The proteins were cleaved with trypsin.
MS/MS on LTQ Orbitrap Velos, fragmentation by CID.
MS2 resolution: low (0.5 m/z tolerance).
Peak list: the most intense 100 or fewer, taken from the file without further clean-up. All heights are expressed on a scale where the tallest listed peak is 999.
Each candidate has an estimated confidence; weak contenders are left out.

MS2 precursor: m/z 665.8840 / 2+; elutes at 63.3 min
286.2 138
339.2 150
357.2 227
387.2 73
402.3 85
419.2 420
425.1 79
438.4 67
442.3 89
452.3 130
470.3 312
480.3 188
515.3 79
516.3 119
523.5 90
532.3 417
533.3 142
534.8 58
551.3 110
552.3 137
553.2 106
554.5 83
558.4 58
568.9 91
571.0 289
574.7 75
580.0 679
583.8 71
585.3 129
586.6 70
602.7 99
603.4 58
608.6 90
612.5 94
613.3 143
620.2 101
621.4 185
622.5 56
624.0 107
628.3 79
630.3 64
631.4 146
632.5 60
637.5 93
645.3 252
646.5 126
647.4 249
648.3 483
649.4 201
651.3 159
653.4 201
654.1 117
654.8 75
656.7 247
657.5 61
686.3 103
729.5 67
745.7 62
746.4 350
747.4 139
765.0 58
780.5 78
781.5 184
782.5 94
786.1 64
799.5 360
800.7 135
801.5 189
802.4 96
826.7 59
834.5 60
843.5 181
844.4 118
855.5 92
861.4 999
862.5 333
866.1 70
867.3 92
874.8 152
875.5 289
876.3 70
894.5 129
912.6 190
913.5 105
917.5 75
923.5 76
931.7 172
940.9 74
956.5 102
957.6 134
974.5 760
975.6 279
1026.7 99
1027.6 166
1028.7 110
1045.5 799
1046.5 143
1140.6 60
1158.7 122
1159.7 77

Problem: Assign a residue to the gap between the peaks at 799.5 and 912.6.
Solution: For a gap of 113.1, the match is leucine or isoleucine (L/I), with residue mass 113.1.

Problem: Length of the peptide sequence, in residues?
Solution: 13 residues in total.

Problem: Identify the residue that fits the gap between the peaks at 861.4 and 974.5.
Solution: A residue mass of 113.1, that of leucine or isoleucine (L/I), matches the observed gap of 113.1.

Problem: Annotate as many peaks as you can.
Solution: 286.2 = b3; 339.2 = b4-18; 357.2 = b4; 419.2 = y4; 442.3 = a5; 452.3 = b5-18; 470.3 = b5; 515.3 = y5-17; 523.5 = y10(2+); 532.3 = y5; 533.3 = y5 isotope; 580.0 = y11(2+); 585.3 = b6; 628.3 = y6-17; 645.3 = y6; 686.3 = b7; 729.5 = y7-17; 746.4 = y7; 747.4 = y7 isotope; 781.5 = b8-18; 782.5 = b8-18 isotope; 799.5 = b8; 843.5 = y8-18; 861.4 = y8; 862.5 = y8 isotope; 894.5 = b9-18; 912.6 = b9; 913.5 = b9 isotope; 956.5 = y9-18; 974.5 = y9; 975.6 = y9 isotope; 1045.5 = y10; 1046.5 = y10 isotope; 1140.6 = y11-18; 1158.7 = y11; 1159.7 = y11 isotope

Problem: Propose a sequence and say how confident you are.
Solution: TAIALDTIINSAK
Assignment confidence: confident, 99%

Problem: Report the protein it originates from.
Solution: ATP synthase subunit alpha (atpA, A0A7W7Z9Q5, Granulicella aggregans), residues 177 to 189.

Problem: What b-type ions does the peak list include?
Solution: b3, b4, b5, b6, b7, b8 and b9.